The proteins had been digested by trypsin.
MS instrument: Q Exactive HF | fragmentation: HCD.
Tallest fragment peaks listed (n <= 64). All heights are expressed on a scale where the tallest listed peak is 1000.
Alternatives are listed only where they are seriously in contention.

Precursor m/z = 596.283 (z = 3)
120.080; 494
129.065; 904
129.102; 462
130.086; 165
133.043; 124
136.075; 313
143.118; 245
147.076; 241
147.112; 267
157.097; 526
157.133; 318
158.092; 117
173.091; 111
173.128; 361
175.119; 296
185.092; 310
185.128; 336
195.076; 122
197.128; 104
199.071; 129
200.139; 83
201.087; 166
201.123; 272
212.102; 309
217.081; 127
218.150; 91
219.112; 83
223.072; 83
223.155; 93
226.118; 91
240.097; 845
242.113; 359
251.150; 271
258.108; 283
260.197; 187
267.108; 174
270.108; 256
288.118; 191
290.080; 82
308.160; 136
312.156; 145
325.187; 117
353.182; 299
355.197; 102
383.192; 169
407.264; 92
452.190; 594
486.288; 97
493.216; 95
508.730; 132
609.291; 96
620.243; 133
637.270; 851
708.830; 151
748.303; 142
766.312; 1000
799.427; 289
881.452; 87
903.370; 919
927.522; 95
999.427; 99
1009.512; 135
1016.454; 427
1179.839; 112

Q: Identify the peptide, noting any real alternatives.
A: EQLAESILHEGSTGC[Carbamidomethyl]R
Probability correct: 99%
Close rivals: n/a

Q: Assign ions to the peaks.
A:
y1 +R: 175.119
y4 +TGC[Carbamidomethyl]: 493.216
y6 +GS: 637.270
y7 +E: 766.312
y8 +H: 903.370
y8++: 452.190
y9 +L: 1016.454
y9++: 508.730
y13++: 708.830
b2 +EQ: 258.108
y1-NH3: 158.092
y6-NH3: 620.243
y7-H2O: 748.303
y9-NH3: 999.427
b2-H2O: 240.097
b3-H2O: 353.182
int. AES-H2O: 270.108
int. AES: 288.118
imm C(cam): 133.043

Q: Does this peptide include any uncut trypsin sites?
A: Zero.